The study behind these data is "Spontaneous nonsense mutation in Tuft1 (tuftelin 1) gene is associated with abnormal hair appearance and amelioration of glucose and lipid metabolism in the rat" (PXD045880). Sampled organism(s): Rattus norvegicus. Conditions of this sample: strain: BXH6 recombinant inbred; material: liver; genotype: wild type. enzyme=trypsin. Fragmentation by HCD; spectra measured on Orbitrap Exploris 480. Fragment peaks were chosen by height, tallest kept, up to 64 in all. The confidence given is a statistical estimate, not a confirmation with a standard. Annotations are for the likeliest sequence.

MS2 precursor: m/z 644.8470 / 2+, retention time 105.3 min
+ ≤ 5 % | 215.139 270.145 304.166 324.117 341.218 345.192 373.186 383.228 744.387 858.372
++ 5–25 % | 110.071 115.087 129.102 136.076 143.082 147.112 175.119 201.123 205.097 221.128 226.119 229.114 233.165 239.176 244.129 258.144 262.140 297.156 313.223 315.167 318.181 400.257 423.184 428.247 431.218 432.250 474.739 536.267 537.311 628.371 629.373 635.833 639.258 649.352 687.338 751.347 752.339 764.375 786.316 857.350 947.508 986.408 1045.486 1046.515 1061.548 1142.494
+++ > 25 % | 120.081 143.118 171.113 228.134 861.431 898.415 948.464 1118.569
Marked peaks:
  175.119 y1 +R
  324.117 y2 +C[+45.9877]
  423.184 y3 +V
  536.267 y4 +I
  649.352 y5 +L
  764.375 y6 +D
  861.431 y7 +P
  431.218 y7(2+)
  948.464 y8 +S
  474.739 y8(2+)
  1061.548 y9 +L
  1118.569 y10 +G
  171.113 b2 +GL
  228.134 b3 +G
  341.218 b4 +L
  428.247 b5 +S
  143.118 a2
  313.223 a4
  400.257 a5
  635.833 precursor-H2O(2+)
  201.123 internal LS
  258.144 internal GLS
Possible peptides:
* GLGLSPDLIVC[+45.9877]R	99%
Modifications: methylthio (MMTS) blocking on C11; Monoisotopic mass: 1287.6679 Da; Error: +8.9 ppm; Share of listed intensity explained: 56%; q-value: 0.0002; Protein match: CTP synthase 2 (Ctps2, Q5U2N0); Order not shown by the fragments: G1-L2